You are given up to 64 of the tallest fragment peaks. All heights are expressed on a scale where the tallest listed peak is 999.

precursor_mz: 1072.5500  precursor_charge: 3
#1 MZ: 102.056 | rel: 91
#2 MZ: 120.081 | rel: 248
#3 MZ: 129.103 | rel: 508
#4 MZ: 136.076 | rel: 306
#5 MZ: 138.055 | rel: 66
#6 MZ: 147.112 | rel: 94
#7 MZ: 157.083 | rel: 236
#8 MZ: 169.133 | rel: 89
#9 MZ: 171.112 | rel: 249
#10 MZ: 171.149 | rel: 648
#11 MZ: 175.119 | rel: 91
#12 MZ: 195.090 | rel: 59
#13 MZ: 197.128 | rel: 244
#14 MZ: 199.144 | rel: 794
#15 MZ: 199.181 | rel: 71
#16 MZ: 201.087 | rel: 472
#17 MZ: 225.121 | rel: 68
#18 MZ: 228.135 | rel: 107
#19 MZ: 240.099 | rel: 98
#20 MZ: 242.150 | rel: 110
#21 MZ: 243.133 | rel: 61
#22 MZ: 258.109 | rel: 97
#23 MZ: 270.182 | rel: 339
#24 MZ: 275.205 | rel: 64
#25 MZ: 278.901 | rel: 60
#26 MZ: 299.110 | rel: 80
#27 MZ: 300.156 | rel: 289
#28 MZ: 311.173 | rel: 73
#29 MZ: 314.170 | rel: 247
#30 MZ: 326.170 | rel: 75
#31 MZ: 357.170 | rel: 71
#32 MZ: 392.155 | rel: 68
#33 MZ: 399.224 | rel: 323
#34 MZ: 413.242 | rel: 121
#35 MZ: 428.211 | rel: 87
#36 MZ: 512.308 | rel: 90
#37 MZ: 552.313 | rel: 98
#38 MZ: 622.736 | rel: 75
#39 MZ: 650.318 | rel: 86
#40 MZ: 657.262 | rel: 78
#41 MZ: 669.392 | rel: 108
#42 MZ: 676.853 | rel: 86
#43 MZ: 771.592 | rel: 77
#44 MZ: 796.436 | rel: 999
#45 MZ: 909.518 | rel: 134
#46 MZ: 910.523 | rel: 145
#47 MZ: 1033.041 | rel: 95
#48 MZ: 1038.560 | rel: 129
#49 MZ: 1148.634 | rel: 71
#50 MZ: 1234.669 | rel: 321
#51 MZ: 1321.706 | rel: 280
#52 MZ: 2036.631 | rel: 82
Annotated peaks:
102.06	imm(E)
120.08	imm(F)
129.10	y(1)-H2O
136.08	imm(Y)
147.11	y(1)
169.13	int PV-CO
171.11	int VA
171.15	a(2)
197.13	int PV
199.14	b(2)
201.09	int AE
225.12	int EL-H2O
228.14	int IN
242.15	int LQ
243.13	int EL
270.18	b(3)
275.21	y(2)
300.16	int VAE
314.17	int AEL
326.17	int PVE
392.16	int NNY
399.22	b(4)
413.24	int VAEL
512.31	b(5)
552.31	y(5)
796.44	y(7)
909.52	y(8)
910.52	y(8) iso1
1038.56	y(9)
1234.67	y(11)
1321.71	y(12)
Possible sequences:
1. VVAELQAGTC[+57.0215]FINNYNVSPVELPFGGYKK selected as M+1 (prob. 0.85)
2. other (prob. 0.15)
Matched intensity: 81%; Bonds covered: 12 of 28; Taxon: Homo sapiens; Precursor neutral mass: 3214.628 Da (M+1 peak)

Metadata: Sample organism: Homo sapiens. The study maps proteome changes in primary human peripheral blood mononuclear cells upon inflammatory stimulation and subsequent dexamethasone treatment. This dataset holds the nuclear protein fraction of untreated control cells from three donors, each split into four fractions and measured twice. Experimental condition: material: peripheral blood mononuclear cells; treatment: untreated control; extract: nuclear proteins; method: Q Exactive LC-MS/MS. Proteolysis was carried out with trypsin. Fragmentation by HCD.